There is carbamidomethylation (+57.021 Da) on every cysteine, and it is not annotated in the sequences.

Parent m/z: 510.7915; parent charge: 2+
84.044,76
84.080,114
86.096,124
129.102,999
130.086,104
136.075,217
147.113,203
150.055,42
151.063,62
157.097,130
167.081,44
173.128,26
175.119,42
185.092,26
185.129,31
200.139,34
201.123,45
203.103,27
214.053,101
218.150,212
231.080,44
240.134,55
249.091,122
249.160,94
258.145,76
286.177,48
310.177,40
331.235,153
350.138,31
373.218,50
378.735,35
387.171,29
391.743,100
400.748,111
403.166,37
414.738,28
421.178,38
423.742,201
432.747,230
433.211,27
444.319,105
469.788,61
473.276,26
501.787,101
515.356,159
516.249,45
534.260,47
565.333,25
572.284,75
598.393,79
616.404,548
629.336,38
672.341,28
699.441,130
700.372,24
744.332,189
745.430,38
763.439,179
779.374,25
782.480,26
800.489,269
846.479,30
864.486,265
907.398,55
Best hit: GVTM[Oxidation]TAILAK
How sure: tentative, 50%
Close rivals: GVTM[Oxidation]TALLAK (tentative, 50%)
Observed mass: 1019.568 Da
Peak annotations for the leading candidate:
84.044,76 [unknown]
84.080,114 [imm(K-17)]
86.096,124 [imm(L/I)]
129.102,999 [a2]
130.086,104 [y1-17]
136.075,217 [unknown]
147.113,203 [y1]
150.055,42 [unknown]
151.063,62 [unknown]
157.097,130 [b2]
167.081,44 [unknown]
173.128,26 [unknown]
175.119,42 [unknown]
185.092,26 [unknown]
185.129,31 [int AI]
200.139,34 [y2-18]
201.123,45 [y2-17]
203.103,27 [unknown]
214.053,101 [unknown]
218.150,212 [y2]
231.080,44 [int TM[Oxidation]-18]
240.134,55 [b3-18]
249.091,122 [int TM[Oxidation]]
249.160,94 [unknown]
258.145,76 [b3]
286.177,48 [int TAI]
310.177,40 [unknown]
331.235,153 [y3]
350.138,31 [int TM[Oxidation]T]
373.218,50 [y7-18(2+)]
378.735,35 [unknown]
387.171,29 [b4-18]
391.743,100 [unknown]
400.748,111 [y8-64(2+)]
403.166,37 [unknown]
414.738,28 [unknown]
421.178,38 [int TM[Oxidation]TA]
423.742,201 [y8-18(2+)]
432.747,230 [y8(2+)]
433.211,27 [int M[Oxidation]TAI]
444.319,105 [y4]
469.788,61 [unknown]
473.276,26 [y9-18(2+)]
501.787,101 [precursor-18(2+)]
515.356,159 [y5]
516.249,45 [unknown]
534.260,47 [unknown]
565.333,25 [unknown]
572.284,75 [unknown]
598.393,79 [y6-18]
616.404,548 [y6]
629.336,38 [unknown]
672.341,28 [b7-18]
699.441,130 [y7-64]
700.372,24 [unknown]
744.332,189 [unknown]
745.430,38 [y7-18]
763.439,179 [y7]
779.374,25 [unknown]
782.480,26 [unknown]
800.489,269 [y8-64]
846.479,30 [y8-18]
864.486,265 [y8]
907.398,55 [unknown]

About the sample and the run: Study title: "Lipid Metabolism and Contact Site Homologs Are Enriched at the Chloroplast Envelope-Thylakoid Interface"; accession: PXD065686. Taxonomy: Lathyrus oleraceus. Sample conditions: material: chloroplast membrane fraction; extract: sucrose gradient membrane fraction, in-gel tryptic digest. The sample was digested using trypsin. Instrument = Orbitrap Eclipse.